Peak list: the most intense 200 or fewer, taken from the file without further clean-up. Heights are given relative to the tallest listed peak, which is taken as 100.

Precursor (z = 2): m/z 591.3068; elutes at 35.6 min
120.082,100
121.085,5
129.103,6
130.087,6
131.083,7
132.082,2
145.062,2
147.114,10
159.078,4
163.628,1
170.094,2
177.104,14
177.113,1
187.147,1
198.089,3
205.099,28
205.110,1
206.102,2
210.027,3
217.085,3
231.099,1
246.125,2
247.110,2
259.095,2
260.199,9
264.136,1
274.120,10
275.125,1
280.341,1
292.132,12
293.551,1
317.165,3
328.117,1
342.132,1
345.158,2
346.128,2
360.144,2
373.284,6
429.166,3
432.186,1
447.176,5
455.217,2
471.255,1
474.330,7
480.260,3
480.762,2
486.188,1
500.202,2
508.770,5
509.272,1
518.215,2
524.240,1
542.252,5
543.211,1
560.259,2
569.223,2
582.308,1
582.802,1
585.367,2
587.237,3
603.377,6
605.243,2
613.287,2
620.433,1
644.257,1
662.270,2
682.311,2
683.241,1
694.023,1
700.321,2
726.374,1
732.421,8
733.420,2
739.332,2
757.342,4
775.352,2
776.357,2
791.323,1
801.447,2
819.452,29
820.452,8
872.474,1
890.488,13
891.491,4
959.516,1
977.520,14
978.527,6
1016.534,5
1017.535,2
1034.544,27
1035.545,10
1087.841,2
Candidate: FGSASEETILK - very high
Calculated monoisotopic mass: 1180.5976 Da | Precursor error: +1.3 ppm | Explained intensity: 84% | Precursor neutral mass: 1180.599 Da
Labelled peaks: 120.082 (imm(F)); 819.452 (y7); 205.099 (b2); 1034.544 (y10); 977.520 (y9); 177.104 (a2); 890.488 (y8); 292.132 (b3); 147.114 (y1); 274.120 (b3-H2O); 1035.545 (y10 13C); 260.199 (y2); 732.421 (y6); 820.452 (y7 13C); 131.083 (int(SA-CO)); 474.330 (y4); 603.377 (y5); 978.527 (y9 13C); 129.103 (y1-H2O); 130.087 (y1-NH3); 373.284 (y3); 121.085 (imm(F) 13C); 1016.534 (y10-H2O); 508.770 (y10-H2O++); 447.176 (int(SEET)); 891.491 (y8 13C); 159.078 (int(SA)); 217.085 (int(SE)); 480.260 (y9-H2O++); 801.447 (y7-H2O); 145.062 (int(GS)); 345.158 (b4-H2O); 360.144 (int(EET)); 259.095 (int(EE)); 480.762 (y9-H2O++ 13C); 585.367 (y5-H2O); 1017.535 (y10-H2O 13C); 346.128 (int(SEE)); 733.420 (y6 13C); 206.102 (b2 13C); 959.516 (y9-H2O); 342.132 (int(EET-H2O)); 264.136 (a3); 328.117 (int(SEE-H2O)); 509.272 (y10-H2O++ 13C); 231.099 (int(ET)); 872.474 (y8-H2O); 582.308 (prec-H2O++); 791.323 (b8-H2O); 432.186 (b5-H2O); 582.802 (prec-NH3++); 275.125 (b3-H2O 13C)

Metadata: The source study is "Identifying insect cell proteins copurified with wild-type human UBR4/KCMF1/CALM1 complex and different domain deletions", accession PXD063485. The sample analysed here came from Trichoplusia ni. Enzyme used for proteolysis: trypsin. The instrument in this experiment was Orbitrap Exploris 480; ions were fragmented by HCD.